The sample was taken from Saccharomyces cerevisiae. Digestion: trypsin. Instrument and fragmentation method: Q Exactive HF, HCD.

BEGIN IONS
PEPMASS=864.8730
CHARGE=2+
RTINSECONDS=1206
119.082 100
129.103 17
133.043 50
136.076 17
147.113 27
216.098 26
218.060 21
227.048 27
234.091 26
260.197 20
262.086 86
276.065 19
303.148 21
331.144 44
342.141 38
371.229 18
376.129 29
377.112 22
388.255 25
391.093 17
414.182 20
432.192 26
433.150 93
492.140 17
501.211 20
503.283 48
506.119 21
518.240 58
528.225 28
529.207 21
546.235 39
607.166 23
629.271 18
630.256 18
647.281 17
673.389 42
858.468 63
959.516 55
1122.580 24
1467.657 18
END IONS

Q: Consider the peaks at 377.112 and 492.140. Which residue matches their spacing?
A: Measured gap 115.028 versus residue mass 115.027: a match to aspartate (D).

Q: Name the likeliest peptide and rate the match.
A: TC[Carbamidomethyl]DDDYTGQGIDQLK
Probability: 0.99

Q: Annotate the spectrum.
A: 129.10 is y1-18, 133.04 is Imm-C(cam), 136.08 is Imm-Y, 147.11 is y1, 234.09 is a2, 260.20 is y2, 262.09 is b2, 276.07 is C[Carbamidomethyl]D internal, 371.23 is y3-17, 377.11 is b3, 388.26 is y3, 391.09 is C[Carbamidomethyl]DD internal, 492.14 is b4, 503.28 is y4, 506.12 is C[Carbamidomethyl]DDD internal, 607.17 is b5, 673.39 is y6, 858.47 is y8, 959.52 is y9, 1122.58 is y10, 1467.66 is y13

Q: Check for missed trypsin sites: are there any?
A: None.

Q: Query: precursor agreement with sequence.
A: The theoretical value, m/z 864.8727, yields a relative error of +0.3 ppm.

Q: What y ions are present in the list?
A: y1, y2, y3, y4, y6, y8, y9, y10 and y13.